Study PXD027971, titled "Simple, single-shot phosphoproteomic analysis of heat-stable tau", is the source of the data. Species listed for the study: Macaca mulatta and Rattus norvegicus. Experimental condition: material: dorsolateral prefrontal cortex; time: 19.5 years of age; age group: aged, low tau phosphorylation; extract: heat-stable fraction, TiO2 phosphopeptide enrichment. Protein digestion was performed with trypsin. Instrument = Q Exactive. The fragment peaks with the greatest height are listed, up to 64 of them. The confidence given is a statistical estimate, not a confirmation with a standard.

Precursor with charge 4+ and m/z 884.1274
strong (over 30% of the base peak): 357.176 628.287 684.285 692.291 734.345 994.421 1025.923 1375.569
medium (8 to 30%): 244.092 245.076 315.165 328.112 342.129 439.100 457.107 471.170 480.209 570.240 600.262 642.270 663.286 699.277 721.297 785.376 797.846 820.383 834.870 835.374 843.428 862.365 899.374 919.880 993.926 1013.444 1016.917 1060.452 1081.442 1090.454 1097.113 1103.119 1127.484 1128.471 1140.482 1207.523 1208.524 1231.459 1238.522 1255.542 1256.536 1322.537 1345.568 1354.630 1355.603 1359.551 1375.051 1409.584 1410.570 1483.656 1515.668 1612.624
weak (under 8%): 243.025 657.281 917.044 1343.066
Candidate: NLENEGKPEDEVEPDDEGKSDEEEKPDM(+15.99)EGK
Confidence: 99%
Molecular formula: C142H221N37O66S
Monoisotopic mass: 3532.4795 Da
Share of listed intensity explained: 66%
Bond coverage: 17 of 30
Neutral mass: 3532.480 Da
Residues the ladder does not order: L2-E3, N4-E5, P8-E11, P14-D15, G18-K19, P26-D27, M28-K31
Peak annotations: EN internal = 244.092, ED internal = 245.076, y3-H2O = 315.165, PDD internal = 328.112, PED internal = 342.129, b3 = 357.176, PEDE internal = 471.170, y4 = 480.209, PEDEV internal = 570.240, b5 = 600.262, PDDEGK internal = 642.270, b6 = 657.281, y18+++ = 684.285, y6 = 692.291, PEDEVE internal = 699.277, b7 = 785.376, y14++ = 797.846, y7 = 820.383, y15++ = 862.365, y24+++ = 917.044, y16++ = 919.880, y18-CH4SO++ = 993.926, y18-CH4SO++ iso1 = 994.421, y18-H2O++ = 1016.917, y18++ = 1025.923, y9-H2O = 1060.452, y19-H2O++ = 1081.442, y19++ = 1090.454, y30+++ = 1140.482, y10 = 1207.523, y10 iso1 = 1208.524, b11-NH3 = 1238.522, b11 = 1255.542, b11 iso1 = 1256.536, y11 = 1322.537, y24-CH4SO++ = 1343.066, y12-CH4SO = 1345.568, b12 = 1354.630, y24++ = 1375.051, y12 = 1409.584, b13 = 1483.656